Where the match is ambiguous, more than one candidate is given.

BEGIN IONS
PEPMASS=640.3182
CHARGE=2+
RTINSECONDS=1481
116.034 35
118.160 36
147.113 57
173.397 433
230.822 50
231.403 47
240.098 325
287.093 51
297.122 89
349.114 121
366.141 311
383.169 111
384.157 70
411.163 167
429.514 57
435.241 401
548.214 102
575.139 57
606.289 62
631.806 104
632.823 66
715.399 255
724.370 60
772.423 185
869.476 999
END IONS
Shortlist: {"(pyro)-QQGNPGPEGSVVK": 0.99}
Modified residues: cyclisation to pyroglutamate on the N-terminus
Monoisotopic mass: 1278.6204 Da
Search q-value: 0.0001
Source protein: Acyl-CoA dehydrogenase (acdA2, A0A0D8FYM8)
Species: Ferrimicrobium acidiphilum
Observed mass: 1278.622 Da
Assigned peaks: [(147.113, "y1"), (240.098, "b2"), (297.122, "b3"), (383.169, "a4"), (411.163, "b4"), (435.241, "y9^2"), (548.214, "b6-NH3"), (631.806, "p-NH3^2"), (715.399, "y7"), (772.423, "y8"), (869.476, "y9")]

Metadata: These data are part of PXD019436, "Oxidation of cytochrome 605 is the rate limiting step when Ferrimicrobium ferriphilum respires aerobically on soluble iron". Derived from Ferrimicrobium acidiphilum DSM 19497. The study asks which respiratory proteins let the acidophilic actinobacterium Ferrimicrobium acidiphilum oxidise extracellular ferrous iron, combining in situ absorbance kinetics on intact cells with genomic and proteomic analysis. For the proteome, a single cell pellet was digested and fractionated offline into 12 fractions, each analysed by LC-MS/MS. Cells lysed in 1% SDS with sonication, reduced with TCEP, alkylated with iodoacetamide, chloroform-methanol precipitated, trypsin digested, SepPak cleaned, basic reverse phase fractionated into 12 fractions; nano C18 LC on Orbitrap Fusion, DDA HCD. Sample conditions: run type: fraction series; strain: DSM 19497; material: cells; fraction: basic reverse phase fraction 02. The digestion used trypsin. Precursors were fragmented using HCD; instrument: Orbitrap Fusion.